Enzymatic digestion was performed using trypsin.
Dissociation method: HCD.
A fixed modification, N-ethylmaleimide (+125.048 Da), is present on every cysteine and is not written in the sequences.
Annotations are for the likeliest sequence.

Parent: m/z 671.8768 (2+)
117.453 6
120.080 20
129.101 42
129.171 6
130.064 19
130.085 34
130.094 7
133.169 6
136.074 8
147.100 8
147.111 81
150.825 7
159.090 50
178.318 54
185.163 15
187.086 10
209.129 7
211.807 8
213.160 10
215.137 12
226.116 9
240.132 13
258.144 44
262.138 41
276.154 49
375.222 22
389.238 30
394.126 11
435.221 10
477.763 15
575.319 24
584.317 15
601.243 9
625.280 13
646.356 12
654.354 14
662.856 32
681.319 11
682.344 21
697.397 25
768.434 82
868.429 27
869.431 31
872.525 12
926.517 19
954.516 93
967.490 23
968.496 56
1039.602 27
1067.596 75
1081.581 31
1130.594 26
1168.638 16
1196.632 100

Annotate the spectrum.
129.101 (y1-H2O), 130.085 (y1-NH3), 147.111 (y1), 159.090 (W immonium), 258.144 (y2-H2O), 276.154 (y2), 389.238 (y3), 477.763 (b8^2+), 575.319 (y4), 584.317 (b5), 646.356 (y5), 697.397 (b6), 768.434 (b7), 872.525 (y7), 926.517 (a8), 954.516 (b8), 1039.602 (a9), 1067.596 (b9), 1168.638 (a10), 1196.632 (b10)

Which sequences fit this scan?
1. ARNELLAWLEK, probability 99%

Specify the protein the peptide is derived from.
SCP160 protein (Rt10032_c04g2043, A0A511KDK6, Rhodotorula toruloides), residues 223 to 233 (not unique: other genes encoding it, 3).

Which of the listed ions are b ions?
b5, b6, b7, b8, b9 and b10.